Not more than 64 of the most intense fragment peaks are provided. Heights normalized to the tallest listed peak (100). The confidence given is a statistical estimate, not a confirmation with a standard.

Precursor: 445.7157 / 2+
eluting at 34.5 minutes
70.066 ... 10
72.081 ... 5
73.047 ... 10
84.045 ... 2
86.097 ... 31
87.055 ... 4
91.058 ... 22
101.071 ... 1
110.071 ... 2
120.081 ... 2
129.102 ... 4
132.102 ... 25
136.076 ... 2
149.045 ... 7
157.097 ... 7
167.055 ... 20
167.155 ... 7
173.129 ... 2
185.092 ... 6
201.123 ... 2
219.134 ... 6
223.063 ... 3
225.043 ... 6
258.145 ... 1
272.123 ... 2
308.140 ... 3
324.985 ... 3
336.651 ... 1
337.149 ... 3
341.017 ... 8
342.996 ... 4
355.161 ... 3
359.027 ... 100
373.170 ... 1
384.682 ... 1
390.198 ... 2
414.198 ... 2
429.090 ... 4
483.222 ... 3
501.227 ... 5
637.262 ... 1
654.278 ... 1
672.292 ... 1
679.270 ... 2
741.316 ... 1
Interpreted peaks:
y1 132.10
y2 219.13
y4 390.20
b2 185.09
b3 272.12
b4 373.17
b5 501.23
b7 672.29
y2-H2O 201.12
y3-H2O 258.15
b4-H2O 355.16
b5-H2O 483.22
b7-H2O 654.28
b8-H2O 741.32
a2 157.10
int(PSTQ) 414.20
imm(P) 70.07
imm(Q-NH3) 84.05
imm(L/I) 86.10
imm(N) 87.06
imm(Q) 101.07
Peptide: SPSTQNGSL
Probability: 0.99
Modifications: none
Molecular formula: C35H59N11O16
Theoretical neutral mass: 889.4141 Da
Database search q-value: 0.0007
Protein: RNA binding protein fox-1 homolog 2 (RBFOX2, O43251)
Protein positions: 85-93
Taxon: Homo sapiens
Observed mass: 889.417 Da

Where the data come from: Sample from Homo sapiens. The sample: extract: MHC class I immunoprecipitated peptides. The peptides went into the measurement without being digested by a protease. Source instrument: orbitrap.